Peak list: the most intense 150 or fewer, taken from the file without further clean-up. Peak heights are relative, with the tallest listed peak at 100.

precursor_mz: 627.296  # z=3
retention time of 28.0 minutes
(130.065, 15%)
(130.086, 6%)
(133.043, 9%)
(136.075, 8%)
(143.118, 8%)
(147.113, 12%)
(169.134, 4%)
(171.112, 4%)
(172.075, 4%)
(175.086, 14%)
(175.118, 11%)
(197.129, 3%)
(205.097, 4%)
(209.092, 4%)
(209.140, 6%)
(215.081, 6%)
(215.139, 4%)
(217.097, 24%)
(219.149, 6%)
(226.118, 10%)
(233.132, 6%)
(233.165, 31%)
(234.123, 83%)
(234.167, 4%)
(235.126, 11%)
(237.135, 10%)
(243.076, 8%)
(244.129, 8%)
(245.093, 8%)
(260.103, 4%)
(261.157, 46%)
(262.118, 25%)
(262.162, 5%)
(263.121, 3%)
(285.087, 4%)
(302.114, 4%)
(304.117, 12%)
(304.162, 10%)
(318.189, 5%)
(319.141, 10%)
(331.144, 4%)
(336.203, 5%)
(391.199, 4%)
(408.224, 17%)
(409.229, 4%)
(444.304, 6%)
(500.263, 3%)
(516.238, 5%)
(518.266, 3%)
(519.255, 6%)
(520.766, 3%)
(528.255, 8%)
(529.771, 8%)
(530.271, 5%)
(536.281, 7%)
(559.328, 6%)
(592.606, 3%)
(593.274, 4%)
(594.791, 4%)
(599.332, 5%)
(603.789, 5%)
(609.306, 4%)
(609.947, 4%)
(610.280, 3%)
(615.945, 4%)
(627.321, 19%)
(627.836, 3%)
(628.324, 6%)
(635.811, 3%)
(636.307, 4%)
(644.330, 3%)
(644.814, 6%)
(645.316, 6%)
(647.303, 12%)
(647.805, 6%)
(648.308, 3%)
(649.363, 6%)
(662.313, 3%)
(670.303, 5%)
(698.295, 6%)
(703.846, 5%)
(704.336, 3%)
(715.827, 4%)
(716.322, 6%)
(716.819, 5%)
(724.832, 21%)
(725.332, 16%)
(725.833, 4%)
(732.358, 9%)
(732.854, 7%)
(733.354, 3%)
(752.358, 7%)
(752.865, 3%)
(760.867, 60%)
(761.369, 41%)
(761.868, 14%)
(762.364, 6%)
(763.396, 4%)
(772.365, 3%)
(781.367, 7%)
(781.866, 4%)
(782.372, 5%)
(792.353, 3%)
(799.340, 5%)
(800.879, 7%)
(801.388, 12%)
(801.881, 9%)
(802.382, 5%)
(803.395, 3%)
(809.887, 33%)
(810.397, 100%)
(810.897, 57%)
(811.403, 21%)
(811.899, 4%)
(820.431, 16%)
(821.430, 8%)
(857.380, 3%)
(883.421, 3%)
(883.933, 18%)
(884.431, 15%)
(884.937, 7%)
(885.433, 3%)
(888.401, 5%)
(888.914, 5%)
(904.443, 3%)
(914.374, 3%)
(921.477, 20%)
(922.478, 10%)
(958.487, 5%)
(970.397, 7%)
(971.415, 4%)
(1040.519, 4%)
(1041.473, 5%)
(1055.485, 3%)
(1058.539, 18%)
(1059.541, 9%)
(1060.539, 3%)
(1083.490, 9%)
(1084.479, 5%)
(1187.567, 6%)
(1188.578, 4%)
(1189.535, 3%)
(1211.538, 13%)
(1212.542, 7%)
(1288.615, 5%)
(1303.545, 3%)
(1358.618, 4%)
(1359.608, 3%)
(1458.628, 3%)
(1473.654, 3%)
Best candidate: NFGLC[Carbamidomethyl]TEHTGNLQFNK
Chance of being right: 99%
Elemental formula: C81H122N24O26S
Cleavages seen: 15 of 15
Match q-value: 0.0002
Neutral mass: 1878.866 Da
Order not fixed by the main ion series: none
Peaks accounted for: 234.123 [a2], 261.157 [y2], 809.887 [y14^2], 262.118 [b2], 724.832 [y12^2], 921.477 [y8], 1058.539 [y9], 408.224 [y3], 820.431 [y7], 725.332 [y12^2 iso1], 147.113 [y1], 235.126 [a2 iso1], 922.478 [y8 iso1], 319.141 [b3], 133.043 [Imm-C(cam)], 1059.541 [y9 iso1], 143.118 [int. GL-CO], 244.129 [y2-NH3], 821.430 [y7 iso1], 529.771 [y9^2], 245.093 [b2-NH3], 800.879 [y14-H2O^2], 536.281 [y4], 781.367 [y13^2], 716.322 [y12-NH3^2], 645.316 [y11^2 iso1], 1187.567 [y10], 519.255 [y4-NH3], 130.086 [y1-NH3], 649.363 [y5], 644.814 [y11^2], 716.819 [y12-NH3^2 iso1], 530.271 [y9^2 iso1], 1288.615 [y11], 262.162 [y2 iso1], 782.372 [y13^2 iso2], 409.229 [y3 iso1], 1040.519 [y9-H2O], 781.866 [y13^2 iso1], 302.114 [b3-NH3], 715.827 [y12-H2O^2], 391.199 [y3-NH3], 725.833 [y12^2 iso2], 205.097 [int. FG], 171.112 [int. GL], 636.307 [y11-NH3^2], 763.396 [y6], 1188.578 [y10 iso1], 331.144 [int. GLC[Carbamidomethyl]], 520.766 [y9-H2O^2], 904.443 [y8-NH3], 772.365 [y13-H2O^2], 635.811 [y11-H2O^2], 1060.539 [y9 iso2], 883.421 [y15^2], 263.121 [b2 iso1]

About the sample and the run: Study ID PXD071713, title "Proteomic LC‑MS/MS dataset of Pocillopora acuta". Source species: Pocillopora acuta. Conditions of this sample: material: whole larvae (pool of 10); time: stage 4 settler. Proteolytic enzyme: trypsin. The peptide ions were fragmented by HCD; the mass spectrometer was Q Exactive HF.